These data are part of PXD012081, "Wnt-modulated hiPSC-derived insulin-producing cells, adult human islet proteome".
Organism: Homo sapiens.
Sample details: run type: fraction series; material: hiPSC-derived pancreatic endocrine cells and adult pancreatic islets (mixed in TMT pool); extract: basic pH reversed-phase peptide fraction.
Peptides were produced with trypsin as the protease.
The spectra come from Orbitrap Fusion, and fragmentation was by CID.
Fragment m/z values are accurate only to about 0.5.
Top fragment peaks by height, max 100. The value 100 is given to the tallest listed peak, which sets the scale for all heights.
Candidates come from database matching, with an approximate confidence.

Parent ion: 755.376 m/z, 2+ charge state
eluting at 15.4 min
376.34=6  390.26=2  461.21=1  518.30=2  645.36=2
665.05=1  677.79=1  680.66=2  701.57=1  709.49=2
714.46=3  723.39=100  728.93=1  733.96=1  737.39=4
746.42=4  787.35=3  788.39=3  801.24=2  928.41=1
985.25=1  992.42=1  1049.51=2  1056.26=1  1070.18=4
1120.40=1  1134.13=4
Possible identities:
* (tmt)-C(cam)AGPGEM(ox)ADK(tmt) | 90%
Mods: a TMT 6/10/11-plex tag on the N-terminus, carbamidomethylation on C1, oxidation on M7 and a TMT 6/10/11-plex tag on K10
Chemical formula: C56[13C]8H106N14[15N]2O21S2
Calculated mass: 1508.7369 Da
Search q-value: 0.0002
Annotated peaks:
mz,ion
376.34,y1
746.42,p-H2O++
709.49,y4